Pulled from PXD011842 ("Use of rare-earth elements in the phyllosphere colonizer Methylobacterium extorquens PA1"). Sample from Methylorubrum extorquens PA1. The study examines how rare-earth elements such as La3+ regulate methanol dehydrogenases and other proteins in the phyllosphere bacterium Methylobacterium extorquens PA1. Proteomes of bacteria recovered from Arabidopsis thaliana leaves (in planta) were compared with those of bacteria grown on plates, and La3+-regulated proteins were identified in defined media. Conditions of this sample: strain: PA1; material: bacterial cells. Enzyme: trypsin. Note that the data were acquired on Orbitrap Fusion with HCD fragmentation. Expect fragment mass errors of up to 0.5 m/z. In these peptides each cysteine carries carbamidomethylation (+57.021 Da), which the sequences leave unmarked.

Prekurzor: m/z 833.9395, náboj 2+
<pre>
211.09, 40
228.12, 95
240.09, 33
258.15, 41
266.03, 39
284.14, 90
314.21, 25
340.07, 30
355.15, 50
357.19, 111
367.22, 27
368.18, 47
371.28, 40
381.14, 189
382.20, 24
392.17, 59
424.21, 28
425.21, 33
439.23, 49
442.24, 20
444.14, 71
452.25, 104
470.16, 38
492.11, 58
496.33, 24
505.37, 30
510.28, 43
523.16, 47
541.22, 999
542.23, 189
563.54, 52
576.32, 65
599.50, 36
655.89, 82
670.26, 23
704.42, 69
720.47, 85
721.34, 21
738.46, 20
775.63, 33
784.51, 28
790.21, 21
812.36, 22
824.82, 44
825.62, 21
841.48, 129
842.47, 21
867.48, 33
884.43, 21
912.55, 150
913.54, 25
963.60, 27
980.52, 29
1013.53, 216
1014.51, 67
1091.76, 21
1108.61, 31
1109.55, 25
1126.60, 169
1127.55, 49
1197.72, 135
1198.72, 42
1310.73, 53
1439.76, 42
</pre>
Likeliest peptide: VQELALTAHQALGCR
Match confidence: confident
Mods: only the fixed ones
Formula: C70H119N23O22S
Calculated monoisotopic mass: 1665.8621 Da
Explained intensity: 71%
Cleavages seen: 12 of 14
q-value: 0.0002
Source protein: D-alanine--D-alanine ligase (ddl, A9VWV8)
Measured neutral mass: 1665.864 Da
Labelled peaks: y3 at 392.17; y4 at 505.37; y5 at 576.32; y6 at 704.42; y7 at 841.48; y8 at 912.55; y9 at 1013.53; y10 at 1126.60; y11 at 1197.72; y11++ at 599.50; y12 at 1310.73; y12++ at 655.89; y13 at 1439.76; y13++ at 720.47; y14++ at 784.51; b2 at 228.12; b3 at 357.19; b4 at 470.16; b5 at 541.22; b9 at 963.60; b10 at 1091.76; y10-H2O at 1108.61; b2-NH3 at 211.09; b4-H2O at 452.25; b7-NH3 at 738.46; a4 at 442.24; b5 M+1 at 542.23; y7 M+1 at 842.47; y8 M+1 at 913.54; y9 M+1 at 1014.51; y10 M+1 at 1127.55; y11 M+1 at 1198.72